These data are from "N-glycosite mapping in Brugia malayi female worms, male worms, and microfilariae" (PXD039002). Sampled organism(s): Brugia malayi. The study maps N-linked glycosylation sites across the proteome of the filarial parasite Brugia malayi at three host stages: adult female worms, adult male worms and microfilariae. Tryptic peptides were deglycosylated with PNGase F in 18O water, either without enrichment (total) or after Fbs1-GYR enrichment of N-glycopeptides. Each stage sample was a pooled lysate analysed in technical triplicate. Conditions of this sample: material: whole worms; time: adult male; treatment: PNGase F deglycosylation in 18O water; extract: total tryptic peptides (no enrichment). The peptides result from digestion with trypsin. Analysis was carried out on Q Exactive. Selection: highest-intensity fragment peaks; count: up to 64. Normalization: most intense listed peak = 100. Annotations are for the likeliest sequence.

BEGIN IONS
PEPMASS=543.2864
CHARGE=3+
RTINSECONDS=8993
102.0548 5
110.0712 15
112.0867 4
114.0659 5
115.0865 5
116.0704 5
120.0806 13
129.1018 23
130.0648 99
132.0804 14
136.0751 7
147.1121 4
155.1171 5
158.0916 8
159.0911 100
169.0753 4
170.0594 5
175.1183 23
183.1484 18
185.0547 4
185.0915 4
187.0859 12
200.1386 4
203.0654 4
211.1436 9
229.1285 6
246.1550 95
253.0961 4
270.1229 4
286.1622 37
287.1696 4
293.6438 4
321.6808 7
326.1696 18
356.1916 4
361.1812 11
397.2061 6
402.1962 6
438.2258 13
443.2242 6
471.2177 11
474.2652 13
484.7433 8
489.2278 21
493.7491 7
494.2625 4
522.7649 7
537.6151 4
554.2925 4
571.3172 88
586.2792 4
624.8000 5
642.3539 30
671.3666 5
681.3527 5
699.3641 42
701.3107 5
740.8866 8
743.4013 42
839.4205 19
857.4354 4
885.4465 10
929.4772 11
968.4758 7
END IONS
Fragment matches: {"175.1183": "y1 +R", "246.1550": "y2 +A", "361.1812": "y3 +D", "474.2652": "y4 +L", "571.3172": "y5 +P", "286.1622": "y5 2+", "642.3539": "y6 +A", "321.6808": "y6 2+", "743.4013": "y7 +T", "929.4772": "y8 +W", "200.1386": "b2 +KA", "287.1696": "b3 +S", "402.1962": "b4 +D", "489.2278": "b5 +S", "586.2792": "b6 +P", "293.6438": "b6 2+", "699.3641": "b7 +L", "885.4465": "b8 +W", "443.2242": "b8 2+", "493.7491": "b9 2+ +T", "158.0916": "y1-NH3", "229.1285": "y2-NH3", "554.2925": "y5-NH3", "471.2177": "b5-H2O", "681.3527": "b7-H2O", "968.4758": "b9-H2O", "484.7433": "b9-H2O 2+", "671.3666": "a7", "183.1484": "internal PL-CO", "185.0547": "internal SD-H2O", "185.0915": "internal SP", "203.0654": "internal SD", "211.1436": "internal PL", "326.1696": "internal PLD", "397.2061": "internal APLD", "112.0867": "immonium R-NH3", "159.0911": "immonium W"}
Sequences that fit:
* KASDSPLWTAPLDAR	99%
Chemical formula: C72H114N20O23; Monoisotopic mass: 1626.8366 Da; Backbone bonds with an ion: 13 of 14; Organism: Brugia malayi; Precursor neutral mass: 1626.837 Da; Stretches of unproven order: K1-A2